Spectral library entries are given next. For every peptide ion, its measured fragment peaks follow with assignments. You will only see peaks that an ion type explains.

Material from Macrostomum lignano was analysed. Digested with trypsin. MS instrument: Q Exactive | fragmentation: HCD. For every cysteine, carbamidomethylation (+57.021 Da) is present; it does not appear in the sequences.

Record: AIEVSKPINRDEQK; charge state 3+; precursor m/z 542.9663
mz 102.055; y 45; id immonium E
mz 129.102; y 818; id y1-18
mz 130.087; y 72; id y1-17
mz 147.113; y 98; id y1
mz 157.134; y 1000; id a2
mz 183.149; y 34; id internal PI-28
mz 185.129; y 242; id b2
mz 187.108; y 15; id internal VS
mz 198.124; y 68; id internal SK-18
mz 201.124; y 151; id internal EV-28
mz 211.108; y 21; id internal EV-18
mz 211.144; y 14; id internal PI
mz 215.140; y 36; id internal IE-28
mz 216.135; y 377; id internal SK
mz 229.119; y 40; id internal EV
mz 243.134; y 53; id internal IE
mz 257.160; y 32; id y2-18
mz 258.145; y 61; id y2-17
mz 275.171; y 31; id y2
mz 314.171; y 81; id b3
mz 386.202; y 25; id y3-18
mz 404.214; y 15; id y3
mz 491.751; y 17; id y8-17(2+)
mz 555.308; y 16; id y9-18(2+)
mz 555.799; y 17; id y9-17(2+)
mz 564.312; y 46; id y9(2+)
mz 596.313; y 31; id internal PINRD
mz 607.827; y 84; id y10(2+)
mz 648.845; y 18; id y11-17(2+)
mz 657.364; y 71; id y11(2+)
mz 712.881; y 59; id y12-18(2+)
mz 721.884; y 135; id y12(2+)
mz 725.359; y 47; id internal PINRDE
mz 789.382; y 26; id y6
mz 902.467; y 23; id y7
mz 981.512; y 37; id y8-18
mz 982.496; y 53; id y8-17
mz 999.523; y 350; id y8
mz 1214.638; y 16; id y10
Confidence in the match: 0.99

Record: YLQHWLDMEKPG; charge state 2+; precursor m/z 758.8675
mz 101.072; y 160; id immonium Q
mz 102.056; y 62; id immonium E
mz 104.053; y 55; id immonium M
mz 110.072; y 277; id immonium H
mz 136.076; y 351; id immonium Y
mz 155.081; y 36; id y2-18
mz 159.092; y 96; id immonium W
mz 173.092; y 1000; id y2
mz 249.160; y 148; id a2
mz 277.155; y 54; id b2
mz 301.187; y 96; id y3
mz 405.213; y 54; id b3
mz 514.277; y 83; id a4
mz 542.273; y 88; id b4
mz 552.258; y 57; id internal HWLD
mz 700.358; y 80; id a5
mz 728.352; y 97; id b5
mz 841.440; y 49; id b6
mz 956.461; y 94; id b7
mz 1087.504; y 56; id b8
mz 1216.548; y 52; id b9
Confidence in the match: 0.99

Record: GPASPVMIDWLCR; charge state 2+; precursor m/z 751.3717
mz 104.053; y 95; id immonium M
mz 127.087; y 797; id a2
mz 141.102; y 173; id internal PA-28
mz 155.082; y 926; id b2
mz 157.097; y 92; id internal SP-28
mz 159.077; y 91; id internal AS
mz 159.092; y 268; id immonium W
mz 169.097; y 240; id internal PA
mz 169.134; y 410; id internal PV-28
mz 175.119; y 286; id y1
mz 185.092; y 107; id internal SP
mz 197.129; y 414; id internal PV
mz 201.123; y 107; id internal ID-28
mz 208.109; y 216; id b3-18
mz 226.119; y 414; id b3
mz 229.119; y 110; id internal ID
mz 238.119; y 87; id internal PAS-18
mz 256.129; y 136; id internal PAS
mz 284.161; y 124; id internal SPV
mz 285.156; y 250; id a4
mz 295.140; y 320; id b4-18
mz 313.151; y 338; id b4
mz 318.126; y 79; id y2-17
mz 328.169; y 169; id internal PVM
mz 415.198; y 103; id internal IDW
mz 634.314; y 693; id y4
mz 749.340; y 329; id y5
mz 862.425; y 324; id y6
mz 993.466; y 555; id y7
mz 1092.531; y 170; id y8
mz 1189.587; y 1000; id y9
mz 1276.615; y 157; id y10
mz 1347.654; y 113; id y11
Confidence in the match: 0.99